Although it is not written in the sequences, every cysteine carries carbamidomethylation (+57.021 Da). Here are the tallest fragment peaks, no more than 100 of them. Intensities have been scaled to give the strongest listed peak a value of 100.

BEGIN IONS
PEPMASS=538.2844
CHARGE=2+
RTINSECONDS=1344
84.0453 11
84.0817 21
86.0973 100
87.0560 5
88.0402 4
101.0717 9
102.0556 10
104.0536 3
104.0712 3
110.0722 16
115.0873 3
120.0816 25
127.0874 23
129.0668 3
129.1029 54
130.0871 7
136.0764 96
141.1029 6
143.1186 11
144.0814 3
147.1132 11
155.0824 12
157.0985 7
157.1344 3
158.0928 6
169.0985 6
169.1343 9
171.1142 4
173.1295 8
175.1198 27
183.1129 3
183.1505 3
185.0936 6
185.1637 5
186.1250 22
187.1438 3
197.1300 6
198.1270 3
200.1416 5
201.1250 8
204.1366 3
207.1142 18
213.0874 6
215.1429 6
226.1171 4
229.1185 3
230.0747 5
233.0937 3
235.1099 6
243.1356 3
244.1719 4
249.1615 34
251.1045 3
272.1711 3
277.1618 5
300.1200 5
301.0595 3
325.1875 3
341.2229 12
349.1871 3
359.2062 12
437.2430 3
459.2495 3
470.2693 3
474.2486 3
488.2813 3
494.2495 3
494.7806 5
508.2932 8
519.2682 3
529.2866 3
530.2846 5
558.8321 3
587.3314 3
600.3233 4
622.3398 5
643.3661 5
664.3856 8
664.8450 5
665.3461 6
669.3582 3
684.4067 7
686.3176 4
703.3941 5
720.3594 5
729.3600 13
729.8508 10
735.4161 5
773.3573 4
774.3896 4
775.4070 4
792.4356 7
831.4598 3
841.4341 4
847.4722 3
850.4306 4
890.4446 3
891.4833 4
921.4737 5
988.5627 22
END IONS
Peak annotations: [(175.12, "y1"), (508.29, "y4"), (622.34, "y5"), (735.42, "y6"), (850.43, "y7"), (921.47, "y8"), (155.08, "b2"), (226.12, "b3"), (158.09, "y1-NH3"), (127.09, "a2"), (198.13, "a3"), (86.10, "L/I immonium"), (87.06, "N immonium"), (88.04, "D immonium"), (136.08, "Y immonium")]
Proposed sequence: GPADINGYIR (confidence 99%)
Modified residues: none | Molecular formula: C47H74N14O15 | Precursor error: +7.8 ppm | Matched intensity: 34% | Bond coverage: 6 of 9 | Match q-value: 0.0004 | Protein match: Inactive phospholipase C-like protein 1 (PLCL1, Q15111) | Residues: 424-433 | Protein's organism: Homo sapiens | Order taken from the database: G1-P2, G7-I9

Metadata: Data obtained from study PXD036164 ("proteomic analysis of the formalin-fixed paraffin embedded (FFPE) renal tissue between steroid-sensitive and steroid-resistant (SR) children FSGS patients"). The sample was taken from Homo sapiens. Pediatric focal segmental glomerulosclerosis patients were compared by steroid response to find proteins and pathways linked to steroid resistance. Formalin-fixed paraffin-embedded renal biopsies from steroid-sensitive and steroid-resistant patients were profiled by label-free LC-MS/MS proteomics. FFPE sections deparaffinized (xylene, ethanol series), lysed/reduced/alkylated at 99°C, trypsin digested, C18 desalted; EASY-nLC 1200 C18 75 min gradient on Q Exactive HF-X, DDA, HCD. The protein sample was treated with trypsin for digestion. Fragmentation method: HCD.